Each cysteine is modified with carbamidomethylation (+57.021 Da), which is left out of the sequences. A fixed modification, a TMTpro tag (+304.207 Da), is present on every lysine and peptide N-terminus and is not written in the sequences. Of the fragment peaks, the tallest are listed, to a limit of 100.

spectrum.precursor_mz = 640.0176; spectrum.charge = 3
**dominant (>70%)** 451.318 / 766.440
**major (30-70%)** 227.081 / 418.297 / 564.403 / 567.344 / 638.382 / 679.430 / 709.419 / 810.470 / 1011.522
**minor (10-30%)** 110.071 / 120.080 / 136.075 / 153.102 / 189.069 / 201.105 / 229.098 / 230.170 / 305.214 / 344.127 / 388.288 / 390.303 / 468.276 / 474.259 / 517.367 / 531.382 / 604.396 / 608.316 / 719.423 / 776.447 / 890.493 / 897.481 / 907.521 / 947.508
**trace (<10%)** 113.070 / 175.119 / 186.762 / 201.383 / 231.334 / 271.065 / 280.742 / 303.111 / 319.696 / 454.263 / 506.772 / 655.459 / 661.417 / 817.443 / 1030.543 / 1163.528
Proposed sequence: YVAAGMNPMDLK (99%)
Mods: only the fixed ones | Measured neutral mass: 1917.031 Da
What each peak is: 136.075: imm(Y); 189.069: int(GM); 201.105: int(PM-CO); 229.098: int(PM); 303.111: int(GMN); 305.214: cleaved tag; 344.127: int(PMD); 451.318: y1; 454.263: y5²⁺; 468.276: b1; 564.403: y2; 567.344: b2; 638.382: b3; 661.417: y3-H2O; 679.430: y3; 709.419: b4; 766.440: b5; 810.470: y4; 890.493: y5-NH3; 897.481: b6; 907.521: y5; 1011.522: b7

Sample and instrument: Protease for the digest: trypsin. Analysis was carried out on Orbitrap Exploris 480. Charge deconvolution was applied to those fragments whose charge was readable.